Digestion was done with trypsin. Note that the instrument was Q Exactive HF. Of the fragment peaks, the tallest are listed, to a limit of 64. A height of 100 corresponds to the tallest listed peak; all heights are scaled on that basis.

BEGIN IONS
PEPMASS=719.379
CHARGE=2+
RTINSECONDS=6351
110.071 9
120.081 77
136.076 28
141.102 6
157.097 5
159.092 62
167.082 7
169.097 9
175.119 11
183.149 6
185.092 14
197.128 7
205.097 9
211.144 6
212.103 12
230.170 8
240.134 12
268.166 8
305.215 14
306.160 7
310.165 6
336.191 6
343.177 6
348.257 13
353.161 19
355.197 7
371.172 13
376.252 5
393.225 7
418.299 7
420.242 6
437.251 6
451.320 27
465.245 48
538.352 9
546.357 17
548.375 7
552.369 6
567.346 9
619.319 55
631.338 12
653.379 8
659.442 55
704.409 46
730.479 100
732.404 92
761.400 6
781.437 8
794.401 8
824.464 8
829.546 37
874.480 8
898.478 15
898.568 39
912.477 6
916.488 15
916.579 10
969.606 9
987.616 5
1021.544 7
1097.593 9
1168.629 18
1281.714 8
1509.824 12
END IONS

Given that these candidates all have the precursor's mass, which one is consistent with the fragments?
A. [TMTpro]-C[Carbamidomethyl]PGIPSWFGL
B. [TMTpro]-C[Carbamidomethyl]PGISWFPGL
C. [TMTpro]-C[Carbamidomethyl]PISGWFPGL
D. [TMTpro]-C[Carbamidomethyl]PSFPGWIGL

[TMTpro]-C[Carbamidomethyl]PGIPSWFGL, option A. Series b and y, matched ions: 5 for A, 3 for B, 2 for C and 1 for D.

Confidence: 98%
Annotated peaks: 336.191 (y3) | 465.245 (b1) | 619.319 (b3) | 732.404 (b4) | 916.488 (b6) | 898.478 (b6-18) | 437.251 (a1) | 704.409 (a4) | 268.166 (internal PGI) | 353.161 (internal PSW-18) | 355.197 (internal GIPS) | 371.172 (internal PSW) | 120.081 (immonium F) | 159.092 (immonium W) | 305.215 (tag ion)